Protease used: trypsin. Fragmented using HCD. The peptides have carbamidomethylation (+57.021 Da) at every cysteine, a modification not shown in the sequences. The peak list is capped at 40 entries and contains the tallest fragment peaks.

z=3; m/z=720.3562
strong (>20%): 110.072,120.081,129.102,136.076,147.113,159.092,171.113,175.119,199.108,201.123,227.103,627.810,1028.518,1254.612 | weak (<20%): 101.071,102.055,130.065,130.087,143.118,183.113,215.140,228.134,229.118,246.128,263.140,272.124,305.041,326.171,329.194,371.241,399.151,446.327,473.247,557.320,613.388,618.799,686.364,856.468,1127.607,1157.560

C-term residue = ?
The residue is arginine (R).

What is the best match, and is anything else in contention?
QVFTWSGVPEGDGLEWPVR
Confidence: 0.99
Lower-ranked matches: none

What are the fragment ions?
y1 = 175.119, y3 = 371.241, y4 = 557.320, y5 = 686.364, y7 = 856.468, y9 = 1028.518, y10 = 1157.560, y11 = 1254.612, y11 2+ = 627.810, b2 = 228.134, y11-H2O 2+ = 618.799, a1 = 101.071, GL-CO internal = 143.118, GL internal = 171.113, PE-CO internal = 199.108, PE internal = 227.103, VPE internal = 326.171, PEGD internal = 399.151, imm E = 102.055, imm F = 120.081, imm W = 159.092

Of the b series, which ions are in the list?
b2.